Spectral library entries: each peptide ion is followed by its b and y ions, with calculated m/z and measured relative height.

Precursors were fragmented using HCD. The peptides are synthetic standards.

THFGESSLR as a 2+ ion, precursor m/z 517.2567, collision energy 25
175.12	19	y1
239.11	694	b2
288.20	2	y2
375.24	4	y3
386.18	192	b3
443.20	13	b4
462.27	52	y4
466.73	254	y8^2+
572.25	22	b5
591.31	23	y5
648.33	329	y6
746.31	3	b7
795.40	999	y7
859.39	10	b8

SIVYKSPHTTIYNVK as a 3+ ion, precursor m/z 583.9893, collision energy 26
147.11	59	y1
201.12	494	b2
246.18	23	y2
300.19	143	b3
360.22	15	y3
419.74	8	y7^2+
456.75	100	b8^2+
463.26	18	b4
488.27	55	y8^2+
507.27	54	b9^2+
523.29	49	y4
536.79	51	y9^2+
557.80	18	b10^2+
580.31	117	y10^2+
591.35	10	b5
614.34	18	b11^2+
636.37	52	y5
644.36	226	y11^2+
678.38	11	b6
695.87	15	b12^2+
725.89	541	y12^2+
737.42	96	y6
752.89	51	b13^2+
775.42	999	y13^2+
775.43	999	b7
802.43	21	b14^2+
831.96	6	y14^2+
838.47	140	y7
912.49	14	b8
975.53	15	y8
1072.58	89	y9
1159.61	59	y10
1287.71	8	y11

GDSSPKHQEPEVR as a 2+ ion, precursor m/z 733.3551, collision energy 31
175.12	75	y1
274.19	524	y2
447.73	256	y7^2+
500.28	261	y4
560.30	767	y9^2+
629.33	162	y5
647.33	999	y11^2+
757.38	401	y6
894.44	609	y7
966.43	230	b9
1119.59	233	y9

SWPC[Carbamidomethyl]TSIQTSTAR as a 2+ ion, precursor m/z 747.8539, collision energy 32
175.12	259	y1
274.12	159	b2
535.28	135	y5
611.30	999	y11^2+
663.34	272	y6
776.43	168	y7
863.46	270	y8
964.51	471	y9
1124.54	255	y10
1221.59	612	y11
1249.55	47	b11

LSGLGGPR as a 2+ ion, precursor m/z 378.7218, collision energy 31
175.12	53	y1
201.12	121	b2
258.14	40	b3
272.17	25	y2
329.19	47	y3
386.21	472	y4
499.30	110	y5
556.32	814	y6
643.35	999	y7